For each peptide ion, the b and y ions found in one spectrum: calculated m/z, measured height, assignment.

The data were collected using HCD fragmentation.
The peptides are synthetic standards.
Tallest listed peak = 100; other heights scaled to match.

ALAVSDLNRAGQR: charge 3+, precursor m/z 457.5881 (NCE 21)
BEGIN PEAKS
175.119 [1] <y1>
185.128 [12] <b2>
256.166 [5] <b3>
351.194 [1] <y6^2+>
355.234 [1] <b4>
360.199 [1] <y3>
407.736 [1] <y7^2+>
431.236 [1] <y4>
442.266 [1] <b5>
465.249 [2] <y8^2+>
470.764 [1] <b9^2+>
508.765 [20] <y9^2+>
558.299 [21] <y10^2+>
593.818 [100] <y11^2+>
650.360 [1] <y12^2+>
END PEAKS

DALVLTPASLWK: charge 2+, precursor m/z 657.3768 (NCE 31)
BEGIN PEAKS
147.113 [23] <y1>
187.071 [38] <b2>
300.155 [100] <b3>
333.192 [12] <y2>
399.224 [30] <b4>
533.308 [4] <y4>
701.398 [57] <y6>
802.446 [60] <y7>
915.530 [89] <y8>
1014.598 [38] <y9>
END PEAKS

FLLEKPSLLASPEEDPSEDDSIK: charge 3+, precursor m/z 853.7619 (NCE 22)
BEGIN PEAKS
147.113 [1] <y1>
260.197 [1] <y2>
261.160 [13] <b2>
347.229 [2] <y3>
374.244 [3] <b3>
445.709 [10] <y8^2+>
462.256 [1] <y4>
464.779 [1] <b8^2+>
503.222 [1] <y9^2+>
503.286 [5] <b4>
521.321 [5] <b9^2+>
556.839 [11] <b10^2+>
567.743 [1] <y10^2+>
577.283 [2] <y5>
600.355 [13] <b11^2+>
631.381 [3] <b5>
632.265 [1] <y11^2+>
648.882 [1] <b12^2+>
680.791 [100] <y12^2+>
706.325 [1] <y6>
713.403 [3] <b13^2+>
724.307 [31] <y13^2+>
759.826 [3] <y14^2+>
777.924 [3] <b14^2+>
793.357 [2] <y7>
816.368 [1] <y15^2+>
835.438 [6] <b15^2+>
883.964 [1] <b16^2+>
890.410 [25] <y8>
928.550 [5] <b8>
964.952 [1] <y18^2+>
1005.437 [10] <y9>
1029.000 [1] <y19^2+>
1041.634 [7] <b9>
1093.521 [2] <y20^2+>
1112.671 [13] <b10>
1134.480 [6] <y10>
1150.063 [5] <y21^2+>
1150.544 [7] <b21^2+>
1199.703 [26] <b11>
1206.605 [1] <y22^2+>
1207.086 [1] <b22^2+>
1263.522 [3] <y11>
1360.575 [22] <y12>
1425.799 [1] <b13>
1447.607 [4] <y13>
1518.644 [2] <y14>
1669.868 [1] <b15>
END PEAKS

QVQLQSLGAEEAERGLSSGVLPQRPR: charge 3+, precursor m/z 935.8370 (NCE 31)
BEGIN PEAKS
175.119 [10] <y1>
228.134 [44] <b2>
272.172 [13] <y2>
327.196 [11] <y5^2+>
356.193 [60] <b3>
383.738 [5] <y6^2+>
428.273 [3] <y3>
461.783 [3] <y8^2+>
469.277 [20] <b4>
548.815 [3] <y10^2+>
597.336 [4] <b5>
633.867 [7] <y12^2+>
653.384 [16] <y5>
711.918 [22] <y13^2+>
766.468 [5] <y6>
776.439 [3] <y14^2+>
811.958 [23] <y15^2+>
854.473 [33] <b8>
855.444 [7] <b16^2+>
876.479 [28] <y16^2+>
898.961 [4] <b17^2+>
941.000 [14] <y17^2+>
976.519 [14] <y18^2+>
1005.030 [91] <y19^2+>
1020.521 [5] <b20^2+>
1061.572 [39] <y20^2+>
1077.063 [3] <b21^2+>
1105.088 [100] <y21^2+>
1169.117 [82] <y22^2+>
1225.659 [75] <y23^2+>
1266.728 [3] <y12>
1267.670 [5] <b24^2+>
1289.688 [73] <y24^2+>
1339.223 [4] <y25^2+>
1383.675 [3] <b13>
END PEAKS

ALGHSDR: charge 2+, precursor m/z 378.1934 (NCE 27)
BEGIN PEAKS
175.119 [22] <y1>
185.128 [13] <b2>
257.622 [35] <y4^2+>
286.133 [61] <y5^2+>
342.675 [31] <y6^2+>
377.178 [22] <y3>
514.237 [15] <y4>
571.258 [100] <y5>
END PEAKS

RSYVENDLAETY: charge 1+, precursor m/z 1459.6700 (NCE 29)
BEGIN PEAKS
244.140 [3] <b2>
407.204 [2] <b3>
506.272 [2] <b4>
635.315 [21] <b5>
749.358 [5] <b6>
864.385 [100] <b7>
977.469 [5] <b8>
1048.506 [4] <b9>
1177.548 [23] <b10>
1278.596 [6] <b11>
END PEAKS

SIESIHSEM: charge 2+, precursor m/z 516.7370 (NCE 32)
BEGIN PEAKS
150.058 [24] <y1>
201.123 [60] <b2>
330.166 [5] <b3>
503.192 [75] <y4>
616.276 [11] <y5>
667.341 [4] <b6>
703.308 [32] <y6>
754.373 [3] <b7>
832.351 [100] <y7>
945.435 [3] <y8>
END PEAKS